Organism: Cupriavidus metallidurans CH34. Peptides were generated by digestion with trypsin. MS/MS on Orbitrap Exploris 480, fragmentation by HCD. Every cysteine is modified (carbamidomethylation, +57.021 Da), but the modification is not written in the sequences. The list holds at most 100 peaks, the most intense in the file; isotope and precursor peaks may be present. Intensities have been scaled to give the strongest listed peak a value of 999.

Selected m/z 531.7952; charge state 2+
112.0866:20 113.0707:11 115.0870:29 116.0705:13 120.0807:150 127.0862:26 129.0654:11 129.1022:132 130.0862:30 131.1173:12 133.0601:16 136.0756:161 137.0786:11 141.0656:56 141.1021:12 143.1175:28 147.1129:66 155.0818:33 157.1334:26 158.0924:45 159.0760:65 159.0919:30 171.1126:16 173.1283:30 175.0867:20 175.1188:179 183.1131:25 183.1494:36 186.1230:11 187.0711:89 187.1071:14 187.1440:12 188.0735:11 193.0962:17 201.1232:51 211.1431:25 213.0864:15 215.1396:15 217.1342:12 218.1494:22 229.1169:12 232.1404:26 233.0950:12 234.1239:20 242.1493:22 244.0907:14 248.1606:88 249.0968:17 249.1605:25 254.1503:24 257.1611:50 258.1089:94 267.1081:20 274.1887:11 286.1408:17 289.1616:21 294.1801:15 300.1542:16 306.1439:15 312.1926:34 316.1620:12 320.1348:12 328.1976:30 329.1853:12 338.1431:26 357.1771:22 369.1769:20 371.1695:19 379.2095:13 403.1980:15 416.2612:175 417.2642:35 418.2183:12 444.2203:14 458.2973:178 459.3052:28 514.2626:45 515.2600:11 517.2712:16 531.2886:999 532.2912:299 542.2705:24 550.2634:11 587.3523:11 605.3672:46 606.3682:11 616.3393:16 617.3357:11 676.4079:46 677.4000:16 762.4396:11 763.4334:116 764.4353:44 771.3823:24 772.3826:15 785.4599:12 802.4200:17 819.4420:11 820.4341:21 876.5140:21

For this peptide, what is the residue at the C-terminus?
Lysine (K).

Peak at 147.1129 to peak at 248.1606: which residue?
Subtraction gives 101.0477, which matches the residue mass of threonine (T) (101.0477).

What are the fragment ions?
  120.08 imm. F
  129.10 y1-H2O
  130.09 y1-NH3
  147.11 y1
  159.08 a2
  187.07 b2
  188.07 b2 isotope
  248.16 y2
  294.18 y5-H2O++
  300.15 b3
  306.14 internal-SAF
  312.19 internal-PIT
  369.18 b4-H2O
  403.20 internal-SAFP
  458.30 y4
  459.31 y4 isotope
  587.35 y5-H2O
  605.37 y5
  606.37 y5 isotope
  676.41 y6
  763.43 y7
  764.44 y7 isotope
  876.51 y8

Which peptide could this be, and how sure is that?
ADLSAFPITK
Confidence in the match: high, 99%

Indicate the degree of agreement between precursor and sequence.
Theory gives m/z 531.7951; the error is then +0.1 ppm.

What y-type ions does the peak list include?
y1, y2, y4, y5, y6, y7 and y8.

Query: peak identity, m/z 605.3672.
The peak at m/z 605.3672 comes from y5, that is, the last 5 residues (FPITK), charge 1+.

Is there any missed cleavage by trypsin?
It has none.